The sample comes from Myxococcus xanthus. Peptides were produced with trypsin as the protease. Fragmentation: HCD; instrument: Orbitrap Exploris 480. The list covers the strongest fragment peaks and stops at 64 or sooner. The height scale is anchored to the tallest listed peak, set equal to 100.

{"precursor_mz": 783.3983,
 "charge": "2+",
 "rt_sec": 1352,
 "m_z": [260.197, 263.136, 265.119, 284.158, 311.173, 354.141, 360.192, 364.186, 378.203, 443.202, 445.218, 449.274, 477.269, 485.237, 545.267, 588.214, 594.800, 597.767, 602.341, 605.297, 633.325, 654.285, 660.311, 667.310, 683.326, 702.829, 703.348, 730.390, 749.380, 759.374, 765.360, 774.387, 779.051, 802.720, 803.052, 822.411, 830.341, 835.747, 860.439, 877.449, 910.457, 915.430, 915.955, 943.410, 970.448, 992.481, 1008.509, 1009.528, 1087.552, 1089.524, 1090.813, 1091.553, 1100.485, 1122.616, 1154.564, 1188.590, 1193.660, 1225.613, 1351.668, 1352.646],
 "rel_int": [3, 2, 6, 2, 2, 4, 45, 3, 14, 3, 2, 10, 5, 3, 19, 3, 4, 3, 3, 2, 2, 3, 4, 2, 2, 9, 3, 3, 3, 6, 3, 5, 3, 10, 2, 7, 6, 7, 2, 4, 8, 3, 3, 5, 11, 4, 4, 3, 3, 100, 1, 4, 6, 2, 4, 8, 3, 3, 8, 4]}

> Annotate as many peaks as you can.
260.197: y2
749.380: y6
877.449: y7
992.481: y8
1089.524: y9
545.267: y9++
1188.590: y10
594.800: y10++
1351.668: y11
378.203: b3
477.269: b4
360.192: b3-H2O
449.274: a4
774.387: parent-H2O++
265.119: int TY
364.186: int TYV

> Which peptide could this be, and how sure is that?
ITYVPDQSC[+57.0215]IELK
Probability correct: 99%
Probable second peptide in the scan: NVEAALPHMPTMEK/2 at m/z 784.38, with b5 485.237, y5 605.297, y8 970.448, y10 1154.564, y11 1225.613